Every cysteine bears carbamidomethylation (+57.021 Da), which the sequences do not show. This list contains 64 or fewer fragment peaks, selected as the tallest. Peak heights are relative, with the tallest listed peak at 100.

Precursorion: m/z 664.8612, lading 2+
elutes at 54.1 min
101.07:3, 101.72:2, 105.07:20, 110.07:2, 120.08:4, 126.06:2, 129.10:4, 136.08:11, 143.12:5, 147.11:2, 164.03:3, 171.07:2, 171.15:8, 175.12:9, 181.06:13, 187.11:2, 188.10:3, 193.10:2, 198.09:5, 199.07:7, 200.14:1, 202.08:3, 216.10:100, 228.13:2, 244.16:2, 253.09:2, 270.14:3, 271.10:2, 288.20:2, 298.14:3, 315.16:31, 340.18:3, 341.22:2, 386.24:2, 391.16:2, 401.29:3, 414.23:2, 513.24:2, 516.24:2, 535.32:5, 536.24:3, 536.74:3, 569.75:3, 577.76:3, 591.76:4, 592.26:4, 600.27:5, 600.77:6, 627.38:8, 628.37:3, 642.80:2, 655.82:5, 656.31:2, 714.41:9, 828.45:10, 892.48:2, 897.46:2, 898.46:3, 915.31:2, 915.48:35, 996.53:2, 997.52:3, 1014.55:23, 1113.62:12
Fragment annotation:
- y1 +R, 175.12
- y2 +I, 288.20
- y3 +I, 401.29
- y5 +PE, 627.38
- y6 +S, 714.41
- y7 +N, 828.45
- y8 +S, 915.48
- y9 +V, 1014.55
- y10 +V, 1113.62
- b2 +SQ, 216.10
- b3 +V, 315.16
- b4 +V, 414.23
- y8-NH3, 898.46
- y9-H2O, 996.53
- y9-NH3, 997.52
- b2-H2O, 198.09
- b2-NH3, 199.07
- b3-NH3, 298.14
- a2, 188.10
- a4, 386.24
- VS internal, 187.11
- QV-CO internal, 200.14
- SN internal, 202.08
- QV internal, 228.13
- PEI internal, 340.18
- imm(Q), 101.07
Sequences that fit:
  SQVVSNSPEIIR (confident, 99%)
PTMs: none
Formula: C56H97N17O20
Monoisotopic mass: 1327.7096 Da
Share of listed intensity explained: 66%
Backbone bonds with an ion: 9 of 11
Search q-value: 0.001
Protein match: Acetyl-CoA hydrolase (DASC09_011680, A0AAV5QG76)
Order not fixed by the main ion series: S1-Q2, P8-E9

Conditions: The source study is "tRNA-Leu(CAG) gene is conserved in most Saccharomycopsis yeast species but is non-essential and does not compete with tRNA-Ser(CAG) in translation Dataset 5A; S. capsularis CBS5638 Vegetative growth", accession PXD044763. Taxonomy: Saccharomycopsis capsularis. Recorded for this sample: strain: CBS5638; material: cells; time: 3 days (vegetative growth); medium: YPD agar. Proteolytic enzyme: trypsin. Instrument = Q Exactive; fragmentation = HCD.